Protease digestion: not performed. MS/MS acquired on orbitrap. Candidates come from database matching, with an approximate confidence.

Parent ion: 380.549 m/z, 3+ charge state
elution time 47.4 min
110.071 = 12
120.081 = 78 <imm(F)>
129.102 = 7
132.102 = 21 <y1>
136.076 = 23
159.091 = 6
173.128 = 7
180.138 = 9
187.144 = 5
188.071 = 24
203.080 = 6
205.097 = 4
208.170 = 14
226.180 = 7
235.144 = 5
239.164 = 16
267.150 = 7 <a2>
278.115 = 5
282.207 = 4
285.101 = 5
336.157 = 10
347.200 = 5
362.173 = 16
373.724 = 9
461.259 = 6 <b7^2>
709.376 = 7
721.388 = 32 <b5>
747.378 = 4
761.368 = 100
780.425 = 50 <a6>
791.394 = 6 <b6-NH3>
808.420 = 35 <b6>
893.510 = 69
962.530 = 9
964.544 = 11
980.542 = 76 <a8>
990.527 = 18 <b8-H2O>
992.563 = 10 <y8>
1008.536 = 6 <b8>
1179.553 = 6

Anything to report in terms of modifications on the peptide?
No modification to report.

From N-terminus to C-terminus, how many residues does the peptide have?
9 residues long.

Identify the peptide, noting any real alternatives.
FFRNRSISL
ID confidence: 0.99

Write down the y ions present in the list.
y1 and y8.

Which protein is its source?
Guanine nucleotide exchange factor subunit RIC1 (RIC1, Q4ADV7), residues 1010 to 1018.

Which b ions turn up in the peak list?
b5, b6, b7 and b8.

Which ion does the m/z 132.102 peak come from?
Peak m/z 132.102 -> y1: the last residue (L), charge 1+.